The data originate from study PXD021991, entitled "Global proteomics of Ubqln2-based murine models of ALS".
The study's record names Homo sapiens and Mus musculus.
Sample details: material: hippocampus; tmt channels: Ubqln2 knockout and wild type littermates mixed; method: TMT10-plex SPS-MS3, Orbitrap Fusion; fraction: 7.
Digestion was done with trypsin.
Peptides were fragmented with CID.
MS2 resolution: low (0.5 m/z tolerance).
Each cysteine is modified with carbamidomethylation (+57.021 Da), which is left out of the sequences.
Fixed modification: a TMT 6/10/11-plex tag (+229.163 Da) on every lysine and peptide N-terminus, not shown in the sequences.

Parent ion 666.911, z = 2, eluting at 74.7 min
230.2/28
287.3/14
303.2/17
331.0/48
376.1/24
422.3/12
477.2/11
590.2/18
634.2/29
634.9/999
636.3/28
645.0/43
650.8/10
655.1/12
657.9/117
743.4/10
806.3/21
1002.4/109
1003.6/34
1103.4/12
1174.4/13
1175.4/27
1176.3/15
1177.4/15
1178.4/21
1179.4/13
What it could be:
#1 TPVSELTK (prob. 0.99)
Mods: only the fixed ones
Elemental formula: C54[13C]8H107N11[15N]2O18
Calculated mass: 1331.8066 Da
Share of listed intensity explained: 20%
Bonds covered: 5 of 7
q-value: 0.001
Order not shown by the fragments: P2-V3, S4-E5
Ions assigned: y1 376.1; y2 477.2; y3 590.2; y5 806.3; y7 1002.4; b1 331.0; precursor-H2O 2+ 657.9